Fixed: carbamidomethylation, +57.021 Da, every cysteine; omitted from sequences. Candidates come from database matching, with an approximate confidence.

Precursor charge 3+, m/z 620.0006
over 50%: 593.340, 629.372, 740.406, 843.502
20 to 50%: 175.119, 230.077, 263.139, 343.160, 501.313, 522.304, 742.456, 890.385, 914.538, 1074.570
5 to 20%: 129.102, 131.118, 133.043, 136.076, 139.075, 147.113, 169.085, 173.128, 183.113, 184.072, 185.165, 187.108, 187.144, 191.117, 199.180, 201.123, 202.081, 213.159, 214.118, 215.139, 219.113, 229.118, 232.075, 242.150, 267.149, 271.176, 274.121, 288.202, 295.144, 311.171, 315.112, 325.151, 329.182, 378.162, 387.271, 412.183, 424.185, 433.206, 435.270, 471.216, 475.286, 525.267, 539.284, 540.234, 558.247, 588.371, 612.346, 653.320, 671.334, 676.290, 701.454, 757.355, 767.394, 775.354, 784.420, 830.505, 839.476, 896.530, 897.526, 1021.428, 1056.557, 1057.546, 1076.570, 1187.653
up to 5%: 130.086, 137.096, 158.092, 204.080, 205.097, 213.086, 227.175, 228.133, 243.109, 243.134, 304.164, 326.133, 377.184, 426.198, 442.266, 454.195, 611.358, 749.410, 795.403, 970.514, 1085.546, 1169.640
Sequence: NDLQSLLCATLQNVLR - very strong, 99%
Modifications: only the fixed ones | Chemical formula: C78H136N24O26S | Monoisotopic mass: 1856.9778 Da | Cleavages seen: 14 of 15 | Organism: Homo sapiens
Fragment annotation:
- 629.372: y5
- 843.502: y7
- 742.456: y6
- 914.538: y8
- 501.313: y4
- 230.077: b2
- 175.119: y1
- 343.160: b3
- 1074.570: y9
- 133.043: imm. C(cam)
- 201.123: int SL
- 288.202: y2
- 653.320: b6-H2O
- 173.128: int SL-CO
- 612.346: y5-NH3
- 242.150: int LQ
- 187.144: int TL-CO
- 671.334: b6
- 558.247: b5
- 471.216: b4
- 1056.557: y9-H2O
- 215.139: int TL
- 199.180: int LL-CO
- 1187.653: y10
- 202.081: a2
- 387.271: y3
- 271.176: y2-NH3
- 1057.546: y9-NH3
- 329.182: int LQS
- 784.420: b7
- 311.171: int LQS-H2O
- 896.530: y8-H2O
- 213.159: int VL
- 274.121: int LC
- 214.118: int NV
- 183.113: int SL-H2O
- 232.075: int CA
- 185.165: int VL-CO
- 325.151: b3-H2O
- 229.118: int DL
- 767.394: b7-NH3
- 326.133: b3-NH3
- 158.092: y1-NH3
- 227.175: int LL
- 454.195: b4-NH3
- 1169.640: y10-H2O
- 749.410: y13-H2O++
- 442.266: int LQSL
- 204.080: int CA-CO
- 243.109: int QN

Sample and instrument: The sample under study is from Homo sapiens. Recorded for this sample: material: lung tissue; clinical group: lung adenocarcinoma tumor; method: nanoLC-MS/MS, Q Exactive Plus, data-dependent, label-free. The fragmentation method was HCD.